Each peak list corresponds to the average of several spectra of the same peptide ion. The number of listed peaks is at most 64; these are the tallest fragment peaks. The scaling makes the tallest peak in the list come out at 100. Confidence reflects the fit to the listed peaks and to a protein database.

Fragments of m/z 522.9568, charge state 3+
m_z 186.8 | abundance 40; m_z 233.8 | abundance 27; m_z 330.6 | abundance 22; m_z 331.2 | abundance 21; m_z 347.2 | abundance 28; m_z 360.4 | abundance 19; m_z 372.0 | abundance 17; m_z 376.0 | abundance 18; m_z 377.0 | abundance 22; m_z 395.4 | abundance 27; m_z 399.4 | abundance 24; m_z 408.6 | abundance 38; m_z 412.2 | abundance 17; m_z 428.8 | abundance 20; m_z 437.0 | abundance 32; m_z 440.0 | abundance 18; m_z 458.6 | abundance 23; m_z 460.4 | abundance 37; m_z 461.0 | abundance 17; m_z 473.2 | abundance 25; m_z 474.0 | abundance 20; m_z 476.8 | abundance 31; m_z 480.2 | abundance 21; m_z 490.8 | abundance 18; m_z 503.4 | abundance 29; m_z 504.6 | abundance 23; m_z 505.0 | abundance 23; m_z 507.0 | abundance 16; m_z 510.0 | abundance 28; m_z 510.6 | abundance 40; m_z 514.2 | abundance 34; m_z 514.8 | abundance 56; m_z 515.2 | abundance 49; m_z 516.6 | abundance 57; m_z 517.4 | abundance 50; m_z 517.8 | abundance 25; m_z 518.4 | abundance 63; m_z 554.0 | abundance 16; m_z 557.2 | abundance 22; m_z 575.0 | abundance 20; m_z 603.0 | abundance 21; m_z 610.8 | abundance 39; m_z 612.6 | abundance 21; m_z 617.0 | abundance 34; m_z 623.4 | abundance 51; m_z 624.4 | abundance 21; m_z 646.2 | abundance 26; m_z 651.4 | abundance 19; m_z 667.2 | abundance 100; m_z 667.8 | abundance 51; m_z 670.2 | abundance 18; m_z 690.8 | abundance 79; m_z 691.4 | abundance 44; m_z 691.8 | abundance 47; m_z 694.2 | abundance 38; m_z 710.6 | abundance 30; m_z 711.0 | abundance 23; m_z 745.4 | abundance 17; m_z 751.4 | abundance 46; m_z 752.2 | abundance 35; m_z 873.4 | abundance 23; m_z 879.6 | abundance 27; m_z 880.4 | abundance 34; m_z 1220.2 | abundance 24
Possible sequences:
#1 SVIGM(ox)AIGAGAYILSK: high
PTMs: oxidation on M5
Formula: C70H119N17O21S
Calculated mass: 1565.8487 Da
Intensity explained: 33%
Cleavages seen: 10 of 15
Order not shown by the fragments: S1-V2, I3-I7
Peak labels: 667.2 b14²⁺, 690.8 y14²⁺, 623.4 y5, 751.4 y7, 610.8 b13²⁺, 408.6 b9²⁺, 694.2 y6, 460.4 y4, 437.0 b10²⁺, 347.2 y3, 879.6 y9, 473.2 b11²⁺, 711.0 b15²⁺, 873.4 b10, 557.2 b6-H2O, 624.4 y5 iso1, 745.4 b8, 412.2 y8²⁺

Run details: Sample species: Danio rerio. Method used for fragmentation: CID. Fragment tolerance: 0.5 m/z.